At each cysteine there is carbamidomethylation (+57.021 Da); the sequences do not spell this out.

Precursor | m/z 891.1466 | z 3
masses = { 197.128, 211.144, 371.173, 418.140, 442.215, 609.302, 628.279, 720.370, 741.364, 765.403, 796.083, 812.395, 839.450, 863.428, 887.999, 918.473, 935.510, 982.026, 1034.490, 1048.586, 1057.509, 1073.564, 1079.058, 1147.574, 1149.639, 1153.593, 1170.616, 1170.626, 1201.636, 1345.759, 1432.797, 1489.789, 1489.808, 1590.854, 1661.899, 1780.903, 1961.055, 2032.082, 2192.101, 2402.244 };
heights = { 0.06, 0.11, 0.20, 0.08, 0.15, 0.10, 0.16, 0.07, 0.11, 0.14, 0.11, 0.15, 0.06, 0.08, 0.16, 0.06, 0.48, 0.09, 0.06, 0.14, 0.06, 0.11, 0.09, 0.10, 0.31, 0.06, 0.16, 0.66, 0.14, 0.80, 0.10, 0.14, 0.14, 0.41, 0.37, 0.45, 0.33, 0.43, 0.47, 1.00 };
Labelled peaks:
197.128,PV internal
211.144,LP internal
371.173,PLC internal
418.140,CAGE internal
442.215,PLCA internal
609.302,y5
628.279,PLCAGE internal
765.403,y6
887.999,y17 2+
918.473,y8-NH3
935.510,y8
1048.586,y9
1149.639,y10
1201.636,y23 2+
1345.759,y12
1432.797,y13
1489.808,y14
1590.854,y15
1661.899,y16
1961.055,y19
2032.082,y20
2192.101,y21
2402.244,y23
Possible sequences: {"VGLPLCAGELATGSPVTLGIRPEHLN": 0.99}
Modified residues: only the fixed ones
Formula: C117H195N33O36S
Calculated mass: 2670.4163 Da
Mass error: +0.6 ppm
Bond coverage: 15 of 25
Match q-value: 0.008
Precursor neutral mass: 2670.418 Da
Specificity: one end was not made by the enzyme

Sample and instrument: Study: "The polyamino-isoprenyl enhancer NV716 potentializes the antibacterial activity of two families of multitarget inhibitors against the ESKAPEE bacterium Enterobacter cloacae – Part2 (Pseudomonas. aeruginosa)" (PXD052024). Origin (species): Pseudomonas aeruginosa BWHPSA046. Sample conditions: strain: PAO1; material: total cell lysate; extract: streptavidin enrichment of desthiobiotin-clicked proteins. Proteins were digested with trypsin. MS instrument: Q Exactive Plus. Note that fragments of known charge are reported as if singly charged.